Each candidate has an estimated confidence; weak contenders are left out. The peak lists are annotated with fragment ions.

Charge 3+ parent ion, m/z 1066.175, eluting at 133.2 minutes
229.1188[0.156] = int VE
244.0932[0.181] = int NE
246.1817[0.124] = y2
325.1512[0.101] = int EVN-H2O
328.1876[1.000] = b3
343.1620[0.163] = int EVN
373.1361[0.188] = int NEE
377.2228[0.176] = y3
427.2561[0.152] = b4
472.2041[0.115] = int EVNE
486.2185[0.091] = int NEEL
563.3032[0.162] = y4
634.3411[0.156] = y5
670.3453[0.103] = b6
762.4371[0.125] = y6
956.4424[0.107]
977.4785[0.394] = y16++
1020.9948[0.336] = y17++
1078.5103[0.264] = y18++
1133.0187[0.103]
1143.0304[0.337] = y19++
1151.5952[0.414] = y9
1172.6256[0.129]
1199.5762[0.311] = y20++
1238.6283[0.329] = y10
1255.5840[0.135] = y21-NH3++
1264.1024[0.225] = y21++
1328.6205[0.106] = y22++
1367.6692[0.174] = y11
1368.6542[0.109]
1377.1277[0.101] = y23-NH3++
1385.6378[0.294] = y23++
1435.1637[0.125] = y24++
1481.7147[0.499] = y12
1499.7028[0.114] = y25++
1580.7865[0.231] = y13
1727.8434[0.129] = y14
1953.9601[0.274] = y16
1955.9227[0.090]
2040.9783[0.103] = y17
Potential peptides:
#1 VVEVNEELEDSPEFVNESPYEKAWMVK (99%)
PTMs: none | Formula: C143H214N32O49S | Cleavages seen: 21 of 26 | Taxon: Staphylococcus aureus

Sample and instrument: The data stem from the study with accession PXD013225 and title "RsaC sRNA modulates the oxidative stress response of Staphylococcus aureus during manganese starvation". Sample origin: Staphylococcus aureus. Cytoplasmic protein extracts from cells grown 6 h, trypsin digestion, label-free spectral count nanoLC-MS/MS (TripleTOF 5600 or Q Exactive), in triplicate. Sample details: material: cytoplasmic proteins; method: label-free nanoLC-MS/MS. The proteins had been digested by trypsin.